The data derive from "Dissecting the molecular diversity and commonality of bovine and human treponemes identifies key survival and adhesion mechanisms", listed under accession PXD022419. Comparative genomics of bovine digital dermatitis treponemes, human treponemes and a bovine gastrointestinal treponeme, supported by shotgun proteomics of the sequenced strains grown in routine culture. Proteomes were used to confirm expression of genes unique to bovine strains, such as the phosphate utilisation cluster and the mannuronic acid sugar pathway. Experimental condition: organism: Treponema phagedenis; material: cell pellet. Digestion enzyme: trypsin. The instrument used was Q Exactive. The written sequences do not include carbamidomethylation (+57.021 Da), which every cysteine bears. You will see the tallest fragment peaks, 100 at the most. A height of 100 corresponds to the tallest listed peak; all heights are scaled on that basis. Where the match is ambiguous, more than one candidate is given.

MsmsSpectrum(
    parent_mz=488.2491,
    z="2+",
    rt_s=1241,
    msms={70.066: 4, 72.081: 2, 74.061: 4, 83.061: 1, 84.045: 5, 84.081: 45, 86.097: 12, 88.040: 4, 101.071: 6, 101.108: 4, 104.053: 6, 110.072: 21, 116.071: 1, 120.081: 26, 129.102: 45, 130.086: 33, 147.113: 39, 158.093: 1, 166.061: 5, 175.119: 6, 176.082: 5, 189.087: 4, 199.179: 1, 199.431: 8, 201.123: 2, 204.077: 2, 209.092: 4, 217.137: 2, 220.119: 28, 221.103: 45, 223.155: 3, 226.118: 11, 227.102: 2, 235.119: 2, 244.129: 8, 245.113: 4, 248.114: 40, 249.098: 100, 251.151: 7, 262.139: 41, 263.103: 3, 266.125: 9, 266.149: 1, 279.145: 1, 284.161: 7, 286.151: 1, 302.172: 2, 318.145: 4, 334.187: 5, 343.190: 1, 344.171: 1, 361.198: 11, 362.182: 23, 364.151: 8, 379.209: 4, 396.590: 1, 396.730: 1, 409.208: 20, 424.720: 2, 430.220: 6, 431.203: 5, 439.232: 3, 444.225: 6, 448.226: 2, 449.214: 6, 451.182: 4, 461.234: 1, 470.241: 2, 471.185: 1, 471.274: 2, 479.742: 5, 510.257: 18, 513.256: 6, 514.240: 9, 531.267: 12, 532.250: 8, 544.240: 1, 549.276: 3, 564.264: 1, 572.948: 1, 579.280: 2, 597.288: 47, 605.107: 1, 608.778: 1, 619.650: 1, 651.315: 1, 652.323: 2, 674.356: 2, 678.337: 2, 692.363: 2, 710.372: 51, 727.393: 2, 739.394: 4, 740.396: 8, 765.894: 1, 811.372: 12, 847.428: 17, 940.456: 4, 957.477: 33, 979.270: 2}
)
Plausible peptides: {"QHLSTFDK": "very high, 99%"}
Molecular formula: C43H66N12O14; Precursor mass error: +1.5 ppm; Intensity explained: 71%; Bond coverage: 7 of 7; Source protein: Uncharacterized protein (FUT82_12870, A0A0B7GZW9); Measured neutral mass: 974.484 Da
Peaks accounted for:
mz,ion
74.061,immonium T
84.045,immonium Q-NH3
84.081,immonium K-NH3
86.097,immonium L/I
88.040,immonium D
101.071,a1
101.108,immonium K
110.072,immonium H
120.081,immonium F
129.102,y1-H2O
130.086,y1-NH3
147.113,y1
189.087,int. ST
201.123,int. LS
223.155,int. HL-CO
244.129,y2-H2O
245.113,y2-NH3
248.114,b2-H2O
249.098,b2-NH3
251.151,int. HL
262.139,y2
263.103,int. FD
266.125,b2
284.161,int. LST-H2O
302.172,int. LST
361.198,b3-H2O
362.182,b3-NH3
364.151,int. TFD
379.209,b3
409.208,y3
439.232,int. HLST
448.226,b4-H2O
449.214,b4-NH3
451.182,int. STFD
510.257,y4
549.276,b5-H2O
579.280,y5-H2O
597.288,y5
692.363,y6-H2O
710.372,y6
811.372,b7-H2O
847.428,y7